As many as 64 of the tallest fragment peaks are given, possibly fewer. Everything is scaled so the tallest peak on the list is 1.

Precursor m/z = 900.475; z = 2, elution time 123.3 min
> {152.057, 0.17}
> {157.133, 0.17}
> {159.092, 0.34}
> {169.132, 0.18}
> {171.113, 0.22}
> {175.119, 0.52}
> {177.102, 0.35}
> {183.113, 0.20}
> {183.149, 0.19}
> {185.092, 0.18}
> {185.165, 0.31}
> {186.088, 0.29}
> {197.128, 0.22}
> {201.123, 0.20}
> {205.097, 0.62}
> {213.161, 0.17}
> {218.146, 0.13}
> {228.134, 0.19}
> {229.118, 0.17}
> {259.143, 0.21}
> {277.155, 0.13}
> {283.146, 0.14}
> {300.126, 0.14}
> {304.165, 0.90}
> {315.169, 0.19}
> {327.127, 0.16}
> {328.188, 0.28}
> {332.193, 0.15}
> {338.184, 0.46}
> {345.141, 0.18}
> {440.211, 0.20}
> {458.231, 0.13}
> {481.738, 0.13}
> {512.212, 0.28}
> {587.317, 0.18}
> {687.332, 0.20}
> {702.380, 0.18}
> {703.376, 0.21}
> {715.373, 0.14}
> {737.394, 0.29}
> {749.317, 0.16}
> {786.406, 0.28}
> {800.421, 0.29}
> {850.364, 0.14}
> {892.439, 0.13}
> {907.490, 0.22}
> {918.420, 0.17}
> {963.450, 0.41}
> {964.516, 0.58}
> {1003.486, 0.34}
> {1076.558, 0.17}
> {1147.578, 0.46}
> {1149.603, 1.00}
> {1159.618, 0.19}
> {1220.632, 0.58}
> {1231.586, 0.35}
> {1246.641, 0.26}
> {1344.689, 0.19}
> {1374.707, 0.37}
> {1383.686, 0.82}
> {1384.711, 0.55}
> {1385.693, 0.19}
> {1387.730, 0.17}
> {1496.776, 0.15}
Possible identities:
1. GFVIYAGQGGLSSQLFR | 99%
Molecular formula: C83H126N22O23
Monoisotopic mass: 1798.9366 Da
Protein: 2-aminoethylphosphonate--pyruvate transaminase (phnW, Q1LMD7)
Protein positions: 314-330
Protein's organism: Cupriavidus metallidurans
Observed mass: 1798.935 Da
Peaks accounted for: y1 at 175.119, a2 at 177.102, b2 at 205.097, int(GGL) at 228.134, b3 at 304.165, y6 at 737.394, y8 at 907.490, y9 at 964.516, y11 at 1149.603, y12 at 1220.632, y13 at 1383.686, y14 at 1496.776

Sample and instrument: Taxon: Cupriavidus metallidurans CH34. Ultrasonication, ultracentrifugation into soluble and membrane fractions, SP3 digestion with trypsin/Lys-C, C18 cleanup; 180 min nanoLC gradient, Orbitrap Exploris 480 with FAIMS, label-free. Experimental condition: medium: Tris-buffered mineral salt medium with sodium gluconate. Digested with trypsin. Acquisition details: instrument Orbitrap Exploris 480, fragmentation HCD.